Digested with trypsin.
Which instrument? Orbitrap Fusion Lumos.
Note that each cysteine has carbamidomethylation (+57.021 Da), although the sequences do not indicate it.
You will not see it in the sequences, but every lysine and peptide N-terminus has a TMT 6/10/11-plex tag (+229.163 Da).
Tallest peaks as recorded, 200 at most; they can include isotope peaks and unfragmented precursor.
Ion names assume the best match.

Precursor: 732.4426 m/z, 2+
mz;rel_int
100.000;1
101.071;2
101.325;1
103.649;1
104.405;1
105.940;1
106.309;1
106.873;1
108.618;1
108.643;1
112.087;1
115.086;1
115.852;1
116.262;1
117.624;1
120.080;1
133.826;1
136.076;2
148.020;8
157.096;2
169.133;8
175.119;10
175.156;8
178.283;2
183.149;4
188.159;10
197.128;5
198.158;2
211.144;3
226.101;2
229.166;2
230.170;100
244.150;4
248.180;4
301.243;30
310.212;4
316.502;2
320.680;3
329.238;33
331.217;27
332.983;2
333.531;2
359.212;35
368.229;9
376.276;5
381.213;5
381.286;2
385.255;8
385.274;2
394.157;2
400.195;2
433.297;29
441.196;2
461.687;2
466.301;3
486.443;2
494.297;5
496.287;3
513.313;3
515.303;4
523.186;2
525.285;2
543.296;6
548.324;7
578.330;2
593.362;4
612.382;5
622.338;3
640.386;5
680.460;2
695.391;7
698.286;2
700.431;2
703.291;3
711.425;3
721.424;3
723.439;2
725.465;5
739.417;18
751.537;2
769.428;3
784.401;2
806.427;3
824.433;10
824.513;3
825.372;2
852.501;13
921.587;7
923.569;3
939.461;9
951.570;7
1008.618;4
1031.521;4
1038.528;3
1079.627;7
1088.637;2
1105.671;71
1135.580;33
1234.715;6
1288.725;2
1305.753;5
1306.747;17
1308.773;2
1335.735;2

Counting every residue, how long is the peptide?
It contains 11 residues.

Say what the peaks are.
101.071 [imm Q] | 112.087 [imm R-17] | 175.119 [y1] | 230.170 [cleaved tag] | 310.212 [internal PVL] | 331.217 [a1] | 359.212 [b1] | 368.229 [y3-17] | 381.213 [internal PSPV] | 385.255 [y3] | 494.297 [internal PSPVL] | 496.287 [y4-17] | 513.313 [y4] | 515.303 [a3] | 525.285 [b3-18] | 543.296 [b3] | 593.362 [internal PSPVLV] | 612.382 [y5] | 622.338 [b4-18] | 711.425 [a5] | 723.439 [precursor-18(2+)] | 725.465 [y6] | 739.417 [b5] | 852.501 [b6] | 921.587 [y8] | 923.569 [a7] | 951.570 [b7] | 1008.618 [y9] | 1079.627 [b8] | 1088.637 [y10-17] | 1105.671 [y10]

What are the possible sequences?
EPSPVLVQPLR (confidence 0.99)